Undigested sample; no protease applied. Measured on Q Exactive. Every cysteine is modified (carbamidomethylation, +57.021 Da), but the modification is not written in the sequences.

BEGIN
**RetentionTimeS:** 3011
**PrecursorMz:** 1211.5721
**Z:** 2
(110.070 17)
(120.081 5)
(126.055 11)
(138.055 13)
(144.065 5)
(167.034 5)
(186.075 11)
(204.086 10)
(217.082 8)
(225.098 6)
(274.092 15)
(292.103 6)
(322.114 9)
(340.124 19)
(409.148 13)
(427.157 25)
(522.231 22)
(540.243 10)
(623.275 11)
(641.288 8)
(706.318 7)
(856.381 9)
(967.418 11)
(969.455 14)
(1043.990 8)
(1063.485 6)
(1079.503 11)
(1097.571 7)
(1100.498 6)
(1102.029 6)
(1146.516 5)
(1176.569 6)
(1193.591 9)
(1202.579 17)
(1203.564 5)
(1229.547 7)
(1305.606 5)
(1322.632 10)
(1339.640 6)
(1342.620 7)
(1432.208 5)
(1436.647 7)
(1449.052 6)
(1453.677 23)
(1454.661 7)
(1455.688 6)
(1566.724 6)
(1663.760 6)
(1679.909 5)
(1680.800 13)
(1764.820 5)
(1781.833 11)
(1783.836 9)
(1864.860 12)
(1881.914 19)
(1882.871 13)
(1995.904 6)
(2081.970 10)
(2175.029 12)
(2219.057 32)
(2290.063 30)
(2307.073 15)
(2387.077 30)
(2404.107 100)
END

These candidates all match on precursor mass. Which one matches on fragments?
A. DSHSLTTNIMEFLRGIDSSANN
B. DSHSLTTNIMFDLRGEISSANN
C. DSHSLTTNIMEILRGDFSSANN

C = DSHSLTTNIMEILRGDFSSANN.

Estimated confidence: 0.99
Identified fragments: 967.418: y9+; 1193.591: y11+ +IL; 1322.632: y12+ +E; 1453.677: y13+ +M; 1680.800: y15+ +NI; 1781.833: y16+ +T; 1882.871: y17+ +T; 2307.073: y21+; 340.124: b3+ +DSH; 427.157: b4+ +S; 540.243: b5+ +L; 641.288: b6+ +T; 856.381: b8+ +TN; 969.455: b9+ +I; 1100.498: b10+ +M; 1229.547: b11+ +E; 1342.620: b12+ +I; 1455.688: b13+ +L; 1783.836: b16+ +RGD; 2290.063: b21+; 1063.485: y10-NH3+; 1176.569: y11-NH3+; 1305.606: y12-NH3+; 1436.647: y13-NH3+; 1663.760: y15-NH3+; 1764.820: y16-NH3+; 1864.860: y17-H2O+; 1102.029: y20-NH3++; 322.114: b3-H2O+; 409.148: b4-H2O+; 522.231: b5-H2O+; 623.275: b6-H2O+; 1043.990: b19-H2O++; 1079.503: b20-H2O++; 1202.579: p-H2O++; 225.098: int(SH); 110.070: imm. H; 120.081: imm. F